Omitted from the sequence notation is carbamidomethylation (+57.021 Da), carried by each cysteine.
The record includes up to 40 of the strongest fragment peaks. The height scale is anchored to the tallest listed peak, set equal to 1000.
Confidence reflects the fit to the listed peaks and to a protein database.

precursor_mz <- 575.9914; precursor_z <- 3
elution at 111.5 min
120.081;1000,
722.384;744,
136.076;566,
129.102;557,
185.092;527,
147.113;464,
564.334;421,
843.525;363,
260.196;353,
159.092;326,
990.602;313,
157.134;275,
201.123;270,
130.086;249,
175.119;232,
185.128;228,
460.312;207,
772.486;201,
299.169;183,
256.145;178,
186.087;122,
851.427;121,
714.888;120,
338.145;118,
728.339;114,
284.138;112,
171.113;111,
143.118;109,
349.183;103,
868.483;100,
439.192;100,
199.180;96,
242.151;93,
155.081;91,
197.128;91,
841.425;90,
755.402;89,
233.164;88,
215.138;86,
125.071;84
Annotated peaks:
* 147.113 = y1 +K
* 260.196 = y2 +L
* 460.312 = y4 +SL
* 772.486 = y7 +ALQ
* 843.525 = y8 +A
* 990.602 = y9 +F
* 564.334 = y10^2 +H
* 714.888 = y13^2 +TAE
* 185.092 = b2 +[Acetyl]-AA
* 129.102 = y1-H2O
* 130.086 = y1-NH3
* 157.134 = internal AL-CO
* 185.128 = internal AL
* 197.128 = internal LT-H2O
* 201.123 = internal SL
* 215.138 = internal LT
* 242.151 = internal LQ
* 338.145 = internal AEH
* 439.192 = internal TAEH
* 120.081 = imm. F
Best hit: [Acetyl]-AALTAEHFAALQSLLK (confidence 0.99)
PTMs: acetylation on the N-terminus
Molecular formula: C79H128N20O23
Calculated mass: 1724.9461 Da
Share of listed intensity explained: 62%
Bonds covered: 9 of 15
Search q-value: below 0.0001
Protein: COMM domain-containing protein 9 (COMMD9, Q9P000)
Species: Homo sapiens

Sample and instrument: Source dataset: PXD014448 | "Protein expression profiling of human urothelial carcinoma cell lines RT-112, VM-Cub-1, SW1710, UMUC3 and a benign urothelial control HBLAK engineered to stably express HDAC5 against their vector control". Source organism: Homo sapiens. The sample: strain: SW1710; material: cultured cells; genotype: empty vector control; health: urothelial carcinoma; medium: DMEM GlutaMAX with 10% fetal calf serum. The protease used was trypsin. Precursors were fragmented using HCD; instrument: Q Exactive.